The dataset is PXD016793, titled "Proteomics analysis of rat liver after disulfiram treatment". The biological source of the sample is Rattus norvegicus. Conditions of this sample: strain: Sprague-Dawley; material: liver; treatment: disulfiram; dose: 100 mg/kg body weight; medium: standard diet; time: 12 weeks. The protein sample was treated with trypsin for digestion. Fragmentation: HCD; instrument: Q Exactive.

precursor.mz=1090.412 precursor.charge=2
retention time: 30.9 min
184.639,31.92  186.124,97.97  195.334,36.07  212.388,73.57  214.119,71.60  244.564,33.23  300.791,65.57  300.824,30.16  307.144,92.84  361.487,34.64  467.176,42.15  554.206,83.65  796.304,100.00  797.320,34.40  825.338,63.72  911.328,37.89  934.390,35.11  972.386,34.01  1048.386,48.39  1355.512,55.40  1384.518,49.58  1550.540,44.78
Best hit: NVEC[+57.0215]GAGHFC[+57.0215]HDNQSC[+57.0215]C[+57.0215]K, very high
Intensity explained: 65%; Cleavages seen: 9 of 17; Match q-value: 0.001; Measured neutral mass: 2178.809 Da; Specificity: one end was not made by the enzyme
Fragment matches: a2 186.124, b2 214.119, y2 307.144, y3 467.176, y4 554.206, y6 796.304, b8 825.338, y7 911.328, b9 972.386, y8 1048.386, y10 1355.512, b12 1384.518